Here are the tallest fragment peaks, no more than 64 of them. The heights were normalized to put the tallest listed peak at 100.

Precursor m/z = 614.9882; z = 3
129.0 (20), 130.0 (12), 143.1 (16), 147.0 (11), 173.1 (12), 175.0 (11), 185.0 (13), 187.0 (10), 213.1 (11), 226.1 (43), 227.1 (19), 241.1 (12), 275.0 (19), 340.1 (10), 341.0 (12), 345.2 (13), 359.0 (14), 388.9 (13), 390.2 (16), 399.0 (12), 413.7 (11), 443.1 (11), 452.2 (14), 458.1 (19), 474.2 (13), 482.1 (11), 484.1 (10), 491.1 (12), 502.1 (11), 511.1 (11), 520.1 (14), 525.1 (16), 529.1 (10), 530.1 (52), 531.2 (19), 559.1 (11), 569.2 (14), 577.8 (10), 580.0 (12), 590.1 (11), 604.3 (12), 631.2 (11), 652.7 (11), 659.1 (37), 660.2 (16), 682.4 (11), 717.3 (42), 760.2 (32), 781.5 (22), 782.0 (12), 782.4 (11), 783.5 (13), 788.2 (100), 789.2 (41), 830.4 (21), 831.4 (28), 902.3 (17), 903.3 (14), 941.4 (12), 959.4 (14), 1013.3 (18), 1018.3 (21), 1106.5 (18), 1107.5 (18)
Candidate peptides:
- QRASQLSLGNIFYSMK (prob. 95%)
Modifications: none | Calculated monoisotopic mass: 1841.9458 Da | Backbone bonds with an ion: 6 of 15 | Organism: Trichodesmium erythraeum | Measured neutral mass: 1841.943 Da
Identified fragments: y1-H2O = 129.0, b2++ = 143.1, y1 = 147.0, b4 or b8++ = 443.1, b14++ = 783.5, y6 = 788.2, y6 isotope = 789.2, y7 = 902.3, y8 = 959.4

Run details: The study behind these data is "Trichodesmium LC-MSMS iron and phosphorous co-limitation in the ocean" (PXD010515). The analysed material came from Trichodesmium erythraeum IMS101. Conditions of this sample: strain: IMS101. Enzyme used for proteolysis: trypsin. These spectra were measured on Orbitrap Fusion. Fragment tolerance: 0.5 m/z.